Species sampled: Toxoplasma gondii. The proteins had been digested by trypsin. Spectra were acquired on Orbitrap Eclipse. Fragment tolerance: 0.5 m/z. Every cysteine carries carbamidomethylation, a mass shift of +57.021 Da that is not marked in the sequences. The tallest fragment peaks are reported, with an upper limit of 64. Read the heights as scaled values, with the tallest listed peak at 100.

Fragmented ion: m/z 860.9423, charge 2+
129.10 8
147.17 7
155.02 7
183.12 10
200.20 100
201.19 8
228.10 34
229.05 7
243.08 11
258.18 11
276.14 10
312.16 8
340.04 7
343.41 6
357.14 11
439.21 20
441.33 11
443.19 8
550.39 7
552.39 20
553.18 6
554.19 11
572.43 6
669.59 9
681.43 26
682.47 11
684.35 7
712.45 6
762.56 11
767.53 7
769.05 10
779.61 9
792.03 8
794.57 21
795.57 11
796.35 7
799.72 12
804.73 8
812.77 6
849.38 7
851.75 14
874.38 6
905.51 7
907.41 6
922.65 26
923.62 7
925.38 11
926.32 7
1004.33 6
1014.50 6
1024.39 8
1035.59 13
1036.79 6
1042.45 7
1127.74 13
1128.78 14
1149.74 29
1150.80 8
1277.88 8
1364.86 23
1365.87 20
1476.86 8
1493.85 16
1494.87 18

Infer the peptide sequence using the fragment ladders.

Converting the precursor at m/z 860.9423 (2+) to neutral mass gives 1719.870 Da.

The y-ion series, read from the C-terminus, with a start of 19.018 (water plus a proton):
y1 147.17: +128.15 = K/Q
y2 276.14: +128.97 = E
y3 439.21: +163.07 = Y
y4 552.39: +113.18 = L/I
y5 681.43: +129.04 = E
y6 794.57: +113.14 = L/I
y7 922.65: +128.08 = K/Q
y8 1035.59: +112.94 = L/I
y9 1149.74: +114.15 = N
y10 1277.88: +128.14 = K/Q
y11 1364.86: +86.98 = S
y12 1493.85: +128.99 = E
Subtracting the last y ion from MH+: 227.03 = a mass that would fit A + R, or K/Q + V, or L/I + N

b series, reading in from the N-terminus, initial value a proton (1.007):
b2 228.10: +227.09 = a mass that would fit A + R, or K/Q + V, or L/I + N
b3 357.14: +129.04 = E
b5 572.43: +215.29 = a mass that would fit K/Q + S, or N + T
b7 799.72: +227.29 = a mass that would fit A + R, or K/Q + V, or L/I + N

The steps fix [227.09]ES(K/Q)NL(K/Q)LELYE(K/Q), where a mass stands for residues that they leave open. Leu and Ile weigh the same, so both are written L.

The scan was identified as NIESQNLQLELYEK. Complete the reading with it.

227.09: NI, 227.127 by calculation
Whole peptide: calculated 1719.868 Da, measured 1719.870.

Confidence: confident, 99%
Peak identities: y1-H2O 129.10 | y1 147.17 | a2 200.20 | b2 228.10 | y2-H2O 258.18 | y2 276.14 | b3-NH3 340.04 | b3 357.14 | y3 439.21 | y4 552.39 | b5-H2O 554.19 | b5 572.43 | y5 681.43 | y5 isotope 682.47 | y6 794.57 | y6 isotope 795.57 | b7 799.72 | y7-NH3 905.51 | y7 922.65 | y7 isotope 923.62 | y8 1035.59 | y9 1149.74 | y9 isotope 1150.80 | y10 1277.88 | y11 1364.86 | y11 isotope 1365.87 | y12-NH3 1476.86 | y12 1493.85 | y12 isotope 1494.87